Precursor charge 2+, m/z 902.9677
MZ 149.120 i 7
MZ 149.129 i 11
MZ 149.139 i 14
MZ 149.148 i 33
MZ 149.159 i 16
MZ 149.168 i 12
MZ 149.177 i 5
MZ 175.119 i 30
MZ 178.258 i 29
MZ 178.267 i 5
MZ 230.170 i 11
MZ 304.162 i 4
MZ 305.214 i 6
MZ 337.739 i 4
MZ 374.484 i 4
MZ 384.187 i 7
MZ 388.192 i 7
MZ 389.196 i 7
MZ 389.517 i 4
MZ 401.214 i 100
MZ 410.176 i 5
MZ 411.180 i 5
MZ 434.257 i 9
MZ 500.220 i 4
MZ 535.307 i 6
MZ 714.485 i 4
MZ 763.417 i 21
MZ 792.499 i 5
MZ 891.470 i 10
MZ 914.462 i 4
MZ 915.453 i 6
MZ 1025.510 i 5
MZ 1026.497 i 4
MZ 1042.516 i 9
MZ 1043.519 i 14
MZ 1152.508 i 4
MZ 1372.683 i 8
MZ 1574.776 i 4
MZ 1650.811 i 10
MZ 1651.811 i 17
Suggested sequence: (tmtpro)-ETLDQPSLTDPER (0.99)
Mods: a TMTpro tag on the N-terminus | Theoretical neutral mass: 1803.9175 Da | Precursor error: +1.8 ppm | Share of listed intensity explained: 44% | Cleavages seen: 7 of 12 | Protein match: Transmembrane protein 143 (Tmem143, Q8VD26) | Residues: 131-143 | Protein's organism: Mus musculus | Observed mass: 1803.921 Da
Identified fragments:
mz,ion
401.214,y3
175.119,y1
763.417,b4
891.470,b5
434.257,b1
1042.516,y9
384.187,y3-NH3
535.307,b2
305.214,intact tag
304.162,y2
914.462,y8

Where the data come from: The biological source of the sample is Mus musculus. Sample details: material: heart. The proteins were cleaved with trypsin. Mass spectrometer Orbitrap Fusion Lumos, fragmentation HCD.